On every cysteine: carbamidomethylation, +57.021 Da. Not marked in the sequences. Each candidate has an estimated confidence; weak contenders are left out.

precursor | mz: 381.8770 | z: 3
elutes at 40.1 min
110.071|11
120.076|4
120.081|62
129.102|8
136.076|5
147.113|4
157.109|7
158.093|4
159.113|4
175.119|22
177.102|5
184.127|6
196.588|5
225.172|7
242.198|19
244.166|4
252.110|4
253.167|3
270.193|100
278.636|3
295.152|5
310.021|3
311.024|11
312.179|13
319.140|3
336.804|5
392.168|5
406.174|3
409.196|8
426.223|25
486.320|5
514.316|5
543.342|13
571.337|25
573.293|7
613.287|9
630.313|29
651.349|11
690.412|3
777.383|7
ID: RIPFGFNHR (0.99)
Elemental formula: C53H78N18O11 | Calculated mass: 1142.6097 Da | Cleavages seen: 7 of 8 | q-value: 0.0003 | From protein: DNA-directed RNA polymerase subunit (PBANKA_0807000, A0A509AIP5) | Species: Plasmodium berghei | Observed mass: 1142.609 Da
Matched peaks:
110.071	imm(H)
120.081	imm(F)
157.109	y1-H2O
158.093	y1-NH3
175.119	y1
184.127	b3^2
242.198	a2
252.110	int. NH
253.167	b2-NH3
270.193	b2
278.636	y4-NH3^2
295.152	y2-NH3
312.179	y2
319.140	int. GFN
409.196	y3-NH3
426.223	y3
486.320	a4
514.316	b4
543.342	a5
571.337	b5
573.293	y4
613.287	y5-NH3
630.313	y5
777.383	y6

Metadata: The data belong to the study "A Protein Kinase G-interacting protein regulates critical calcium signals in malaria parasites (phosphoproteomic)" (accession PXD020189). The sample was obtained from Plasmodium berghei ANKA. The study examines how the cGMP-dependent protein kinase PKG controls calcium signals in malaria parasites through its partner protein ICM1. Phosphoproteomic analysis in Plasmodium berghei gametocytes maps a densely phosphorylated ICM1 region whose phosphorylation depends on PKG activity. Recorded for this sample: strain: ANKA. The proteins were cleaved with trypsin. Mass spectrometer: Orbitrap Fusion Lumos.